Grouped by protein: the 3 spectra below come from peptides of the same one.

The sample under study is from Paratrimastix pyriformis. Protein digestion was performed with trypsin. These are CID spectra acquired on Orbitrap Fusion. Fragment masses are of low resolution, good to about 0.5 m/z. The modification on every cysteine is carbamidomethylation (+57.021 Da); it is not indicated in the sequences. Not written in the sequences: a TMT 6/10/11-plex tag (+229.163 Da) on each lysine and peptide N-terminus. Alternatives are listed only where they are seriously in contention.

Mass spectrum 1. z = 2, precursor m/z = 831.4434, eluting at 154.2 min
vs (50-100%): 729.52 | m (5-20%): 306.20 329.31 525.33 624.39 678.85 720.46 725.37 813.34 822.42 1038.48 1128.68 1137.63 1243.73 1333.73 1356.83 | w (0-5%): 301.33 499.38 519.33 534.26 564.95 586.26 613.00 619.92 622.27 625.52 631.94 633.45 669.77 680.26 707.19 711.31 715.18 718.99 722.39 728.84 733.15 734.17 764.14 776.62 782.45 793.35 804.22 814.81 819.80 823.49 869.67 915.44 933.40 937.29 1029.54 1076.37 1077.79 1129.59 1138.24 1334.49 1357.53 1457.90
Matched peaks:
| m/z | ion |
|---|---|
| 306.20 | y2 |
| 534.26 | y4 |
| 793.35 | y6 |
| 1038.48 | y9 |
| 1137.63 | y10 |
| 1333.73 | y12 |
| 329.31 | b1 |
| 525.33 | b3 |
| 624.39 | b4 |
| 782.45 | b6 |
| 869.67 | b7 |
| 1029.54 | b8 |
| 1128.68 | b9 |
| 1243.73 | b10 |
| 1356.83 | b11 |
| 822.42 | precursor-H2O^2+ |
| 625.52 | b4 M+1 |
| 1129.59 | b9 M+1 |
Ranked matches:
  VPVVTGSCVDLTW, 99%

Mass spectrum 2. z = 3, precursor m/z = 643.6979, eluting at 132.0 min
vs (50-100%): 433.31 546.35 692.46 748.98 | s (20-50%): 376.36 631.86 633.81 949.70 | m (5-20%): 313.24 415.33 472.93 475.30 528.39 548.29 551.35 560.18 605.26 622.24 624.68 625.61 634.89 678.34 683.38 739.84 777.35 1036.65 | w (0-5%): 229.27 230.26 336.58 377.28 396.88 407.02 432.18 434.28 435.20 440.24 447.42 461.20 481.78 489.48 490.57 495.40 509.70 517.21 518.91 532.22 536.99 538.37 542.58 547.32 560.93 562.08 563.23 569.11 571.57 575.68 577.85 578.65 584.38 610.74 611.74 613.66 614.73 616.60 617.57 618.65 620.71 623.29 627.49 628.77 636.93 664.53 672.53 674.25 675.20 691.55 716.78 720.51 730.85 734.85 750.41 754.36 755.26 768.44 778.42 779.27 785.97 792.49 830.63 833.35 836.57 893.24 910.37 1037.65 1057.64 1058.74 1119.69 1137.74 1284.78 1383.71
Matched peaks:
| m/z | ion |
|---|---|
| 376.36 | y1 |
| 433.31 | y2 |
| 546.35 | y3 |
| 792.49 | y5 |
| 396.88 | y5^2+ |
| 447.42 | y6^2+ |
| 664.53 | b4 |
| 836.57 | b6 |
| 949.70 | b7 |
| 475.30 | b7^2+ |
| 1036.65 | b8 |
| 518.91 | b8^2+ |
| 1137.74 | b9 |
| 1284.78 | b10 |
| 692.46 | b11^2+ |
| 748.98 | b12^2+ |
| 777.35 | b13^2+ |
| 415.33 | y2-H2O |
| 528.39 | y3-H2O |
| 627.49 | y4-H2O |
| 560.18 | b9-H2O^2+ |
| 683.38 | b11-H2O^2+ |
| 633.81 | y10^2+ or b10-H2O^2+ |
| 377.28 | y1 M+1 |
| 434.28 | y2 M+1 |
| 1037.65 | b8 M+1 |
Ranked matches:
  SSIFDGLSTM[+15.9949]VIGK, 99%

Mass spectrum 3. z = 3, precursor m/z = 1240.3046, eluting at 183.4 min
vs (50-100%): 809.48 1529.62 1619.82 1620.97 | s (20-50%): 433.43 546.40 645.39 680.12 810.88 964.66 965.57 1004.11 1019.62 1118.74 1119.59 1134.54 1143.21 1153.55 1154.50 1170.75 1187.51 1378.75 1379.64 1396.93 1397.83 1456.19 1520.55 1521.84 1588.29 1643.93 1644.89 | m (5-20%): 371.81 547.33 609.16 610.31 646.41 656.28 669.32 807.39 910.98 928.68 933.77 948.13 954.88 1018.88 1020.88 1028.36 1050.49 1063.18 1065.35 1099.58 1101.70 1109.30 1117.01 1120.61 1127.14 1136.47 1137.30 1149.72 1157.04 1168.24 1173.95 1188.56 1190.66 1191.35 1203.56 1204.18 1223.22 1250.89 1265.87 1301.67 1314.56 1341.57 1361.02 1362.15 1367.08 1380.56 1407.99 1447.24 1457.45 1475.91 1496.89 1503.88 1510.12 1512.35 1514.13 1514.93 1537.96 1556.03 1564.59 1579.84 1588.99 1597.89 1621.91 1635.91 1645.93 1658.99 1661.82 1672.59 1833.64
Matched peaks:
| m/z | ion |
|---|---|
| 433.43 | y2 |
| 546.40 | y3 |
| 645.39 | y4 |
| 964.66 | y7 |
| 1134.54 | y9 |
| 1396.93 | y11 |
| 1050.49 | y18^2+ |
| 1157.04 | y20^2+ |
| 1456.19 | y26^2+ |
| 1520.55 | y27^2+ |
| 1556.03 | y28^2+ |
| 809.48 | b5 |
| 1019.62 | b7 |
| 1118.74 | b8 |
| 1619.82 | b13 |
| 1018.88 | b17^2+ |
| 1537.96 | b27^2+ |
| 1643.93 | b29^2+ |
| 1672.59 | b30^2+ |
| 1658.99 | b14-H2O |
| 547.33 | y3 M+1 |
| 646.41 | y4 M+1 |
| 965.57 | y7 M+1 |
| 1119.59 | b8 M+1 |
| 1620.97 | b13 M+1 |
Ranked matches:
  DYTAEPIVSSDIVGCQASSIFDGLSTMVIGK, 99%

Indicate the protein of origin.
Glyceraldehyde-3-phosphate dehydrogenase (GAPDH3, A0SNX1).

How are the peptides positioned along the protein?
VPVVTGSCVDLTW (249-261), DYTAEPIVSSDIVGCQASSIFDGLSTMVIGK (289-319), SSIFDGLSTMVIGK (306-319).

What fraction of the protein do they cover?
The peptides include 44 of the 351 residues of the protein (13%).